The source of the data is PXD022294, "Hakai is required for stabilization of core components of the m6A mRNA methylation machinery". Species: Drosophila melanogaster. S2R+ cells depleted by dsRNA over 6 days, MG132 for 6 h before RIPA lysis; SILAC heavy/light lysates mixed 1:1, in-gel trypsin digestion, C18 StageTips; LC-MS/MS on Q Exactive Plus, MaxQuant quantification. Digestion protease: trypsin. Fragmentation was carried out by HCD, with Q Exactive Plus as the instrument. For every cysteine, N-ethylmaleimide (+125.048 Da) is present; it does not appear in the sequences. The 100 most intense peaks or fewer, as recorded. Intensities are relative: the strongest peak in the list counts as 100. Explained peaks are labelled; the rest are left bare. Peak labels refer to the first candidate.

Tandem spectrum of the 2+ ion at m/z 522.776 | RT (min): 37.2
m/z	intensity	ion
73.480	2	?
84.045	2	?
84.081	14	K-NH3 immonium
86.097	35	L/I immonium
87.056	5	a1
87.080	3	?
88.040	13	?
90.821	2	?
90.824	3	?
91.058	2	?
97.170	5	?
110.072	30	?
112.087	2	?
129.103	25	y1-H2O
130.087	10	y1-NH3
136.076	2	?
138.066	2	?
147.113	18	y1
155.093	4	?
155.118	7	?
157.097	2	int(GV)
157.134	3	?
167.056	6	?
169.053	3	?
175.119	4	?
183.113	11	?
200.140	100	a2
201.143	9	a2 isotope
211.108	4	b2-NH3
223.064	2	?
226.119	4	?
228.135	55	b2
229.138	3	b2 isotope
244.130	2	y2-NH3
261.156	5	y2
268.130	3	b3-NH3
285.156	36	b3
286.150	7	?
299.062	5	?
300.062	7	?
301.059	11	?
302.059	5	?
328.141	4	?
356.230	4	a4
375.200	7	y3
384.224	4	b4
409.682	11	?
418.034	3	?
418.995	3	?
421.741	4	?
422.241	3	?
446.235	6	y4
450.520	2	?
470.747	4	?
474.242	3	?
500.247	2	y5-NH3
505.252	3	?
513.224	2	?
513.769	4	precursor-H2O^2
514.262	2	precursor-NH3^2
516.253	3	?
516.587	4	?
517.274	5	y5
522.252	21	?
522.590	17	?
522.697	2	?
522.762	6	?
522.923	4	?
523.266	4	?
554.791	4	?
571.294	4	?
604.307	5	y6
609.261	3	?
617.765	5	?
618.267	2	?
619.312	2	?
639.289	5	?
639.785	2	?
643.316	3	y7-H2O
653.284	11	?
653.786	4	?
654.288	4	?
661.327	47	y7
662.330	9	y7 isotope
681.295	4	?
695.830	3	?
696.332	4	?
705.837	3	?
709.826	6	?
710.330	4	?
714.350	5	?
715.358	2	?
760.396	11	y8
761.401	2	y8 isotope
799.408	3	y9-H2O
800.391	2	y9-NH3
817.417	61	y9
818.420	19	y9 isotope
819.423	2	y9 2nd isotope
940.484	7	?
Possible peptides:
#1 NLGVGSAANNK: 99%
Modified residues: none
Formula: C42H73N15O16
Matched intensity: 61%
Backbone bonds with an ion: 9 of 10
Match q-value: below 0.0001
Neutral mass: 1043.537 Da